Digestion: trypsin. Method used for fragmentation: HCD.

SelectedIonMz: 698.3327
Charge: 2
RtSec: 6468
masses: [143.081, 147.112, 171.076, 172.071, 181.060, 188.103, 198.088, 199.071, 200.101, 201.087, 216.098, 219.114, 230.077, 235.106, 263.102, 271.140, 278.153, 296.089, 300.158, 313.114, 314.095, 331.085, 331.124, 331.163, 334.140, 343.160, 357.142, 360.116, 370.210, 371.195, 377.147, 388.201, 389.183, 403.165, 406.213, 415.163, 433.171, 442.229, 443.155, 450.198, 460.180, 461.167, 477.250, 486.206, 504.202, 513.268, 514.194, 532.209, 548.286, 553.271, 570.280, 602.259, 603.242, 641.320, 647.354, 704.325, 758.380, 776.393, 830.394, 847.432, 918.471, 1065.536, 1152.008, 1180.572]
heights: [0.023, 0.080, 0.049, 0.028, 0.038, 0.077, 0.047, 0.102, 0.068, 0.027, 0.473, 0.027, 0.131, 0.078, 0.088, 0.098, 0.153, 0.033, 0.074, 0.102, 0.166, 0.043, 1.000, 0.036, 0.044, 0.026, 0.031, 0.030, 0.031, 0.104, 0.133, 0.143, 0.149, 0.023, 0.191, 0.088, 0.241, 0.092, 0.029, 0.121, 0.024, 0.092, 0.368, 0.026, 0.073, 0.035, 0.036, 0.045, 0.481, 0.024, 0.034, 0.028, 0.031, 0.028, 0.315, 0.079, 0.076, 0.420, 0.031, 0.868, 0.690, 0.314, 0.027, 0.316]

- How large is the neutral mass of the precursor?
  1394.651 Da [(m/z − 1.00728) × 2].

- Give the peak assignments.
  147.112 y1 | 278.153 y2 | 406.213 y3 | 477.250 y4 | 548.286 y5 | 647.354 y6 | 776.393 y7 | 847.432 y8 | 918.471 y9 | 1065.536 y10 | 1180.572 y11 | 216.098 b2 | 331.124 b3 | 388.201 y3-H2O | 389.183 y3-NH3 | 758.380 y7-H2O | 198.088 b2-H2O | 199.071 b2-NH3 | 313.114 b3-H2O | 314.095 b3-NH3 | 460.180 b4-H2O | 461.167 b4-NH3 | 532.209 b5-NH3 | 602.259 b6-H2O | 603.242 b6-NH3 | 188.103 a2 | 143.081 internal-AA | 200.101 internal-AQ | 201.087 internal-AE | 219.114 internal-FA | 230.077 internal-ND | 235.106 internal-DF-CO | 263.102 internal-DF | 271.140 internal-AAQ | 300.158 internal-AEV | 334.140 internal-DFA | 370.210 internal-VAAQ | 371.195 internal-AAEV | 377.147 internal-NDF

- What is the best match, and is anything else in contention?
  TNDFAAEVAAQMK
Match probability: 98%

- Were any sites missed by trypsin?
  It has none.

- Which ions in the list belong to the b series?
  b2 and b3.

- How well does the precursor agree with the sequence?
  By calculation the m/z is 698.3323, which means an error of +0.6 ppm.